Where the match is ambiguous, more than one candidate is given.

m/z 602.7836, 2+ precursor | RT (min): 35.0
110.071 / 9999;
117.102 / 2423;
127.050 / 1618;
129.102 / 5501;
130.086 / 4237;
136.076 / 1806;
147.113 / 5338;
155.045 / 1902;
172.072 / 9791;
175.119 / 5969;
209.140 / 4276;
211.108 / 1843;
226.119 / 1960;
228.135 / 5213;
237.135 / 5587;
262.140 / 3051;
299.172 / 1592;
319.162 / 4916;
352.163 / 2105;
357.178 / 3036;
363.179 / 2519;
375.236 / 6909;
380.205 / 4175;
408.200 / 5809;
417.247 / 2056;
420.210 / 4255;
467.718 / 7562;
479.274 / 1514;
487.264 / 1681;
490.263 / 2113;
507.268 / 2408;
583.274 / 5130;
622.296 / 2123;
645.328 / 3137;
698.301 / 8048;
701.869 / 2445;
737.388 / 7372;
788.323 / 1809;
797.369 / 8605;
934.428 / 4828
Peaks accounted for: 110.071 = H immonium | 129.102 = y1-18 | 130.086 = y1-17 | 136.076 = Y immonium | 147.113 = y1 | 155.045 = b2-17 | 172.072 = b2 | 209.140 = internal VH-28 | 237.135 = internal VH | 262.140 = y2 | 319.162 = y3 | 352.163 = internal HVD | 380.205 = a4 | 408.200 = b4 | 420.210 = y4 | 467.718 = y8^2+ | 479.274 = a5 | 507.268 = b5 | 583.274 = y5 | 622.296 = b6 | 698.301 = y6 | 797.369 = y7 | 934.428 = y8
Suggested sequence: GNVHVDYTGDK
Estimated probability: 99%
Formula: C51H77N15O19; Calculated mass: 1203.5520 Da; Error: +0.5 ppm; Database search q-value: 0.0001; Protein match: Organic solvent tolerance-like N-terminal domain-containing protein (HMPREF0397_0632, D5RBP7); Position in protein: 876-886; Neutral mass: 1203.553 Da

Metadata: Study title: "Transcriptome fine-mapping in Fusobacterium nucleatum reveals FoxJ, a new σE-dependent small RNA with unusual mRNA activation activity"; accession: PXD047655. Sample origin: Fusobacterium nucleatum subsp. nucleatum ATCC 23726. The study maps transcript 5' and 3' ends in Fusobacterium nucleatum and characterises FoxJ, a sigma E-dependent small RNA. Proteomics compared cells overexpressing FoxJ from a plasmid with empty-plasmid controls, by analysis of an excised SDS gel band and by label-free total proteome analysis. Protease: trypsin. Note that the data were acquired on Orbitrap Fusion with HCD fragmentation.